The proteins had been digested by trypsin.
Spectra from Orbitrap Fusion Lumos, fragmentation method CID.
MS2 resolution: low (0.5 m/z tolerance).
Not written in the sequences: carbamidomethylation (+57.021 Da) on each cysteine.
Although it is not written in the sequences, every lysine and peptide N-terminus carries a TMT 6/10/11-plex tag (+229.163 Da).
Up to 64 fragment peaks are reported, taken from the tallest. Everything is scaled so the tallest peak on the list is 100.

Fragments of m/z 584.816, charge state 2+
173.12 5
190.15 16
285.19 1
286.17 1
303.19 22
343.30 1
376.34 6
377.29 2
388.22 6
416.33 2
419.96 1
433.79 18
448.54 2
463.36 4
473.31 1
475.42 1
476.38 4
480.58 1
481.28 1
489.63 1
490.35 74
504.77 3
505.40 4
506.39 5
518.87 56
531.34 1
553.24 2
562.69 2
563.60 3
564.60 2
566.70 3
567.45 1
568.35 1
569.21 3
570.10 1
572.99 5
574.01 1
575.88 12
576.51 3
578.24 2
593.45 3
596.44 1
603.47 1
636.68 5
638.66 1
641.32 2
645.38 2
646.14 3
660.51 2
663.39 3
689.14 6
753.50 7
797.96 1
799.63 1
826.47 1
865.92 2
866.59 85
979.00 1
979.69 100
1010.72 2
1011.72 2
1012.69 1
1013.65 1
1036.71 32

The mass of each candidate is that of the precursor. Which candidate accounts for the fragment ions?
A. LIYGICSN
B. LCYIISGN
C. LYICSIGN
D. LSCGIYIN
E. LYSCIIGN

E, sequence LYSCIIGN.

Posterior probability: 0.99
Peak labels: 190.15 (y2), 303.19 (y3), 416.33 (y4), 663.39 (y6), 506.39 (b2), 593.45 (b3), 753.50 (b4), 866.59 (b5), 979.69 (b6), 1036.71 (b7), 173.12 (y2-NH3), 645.38 (y6-H2O), 575.88 (precursor-H2O++)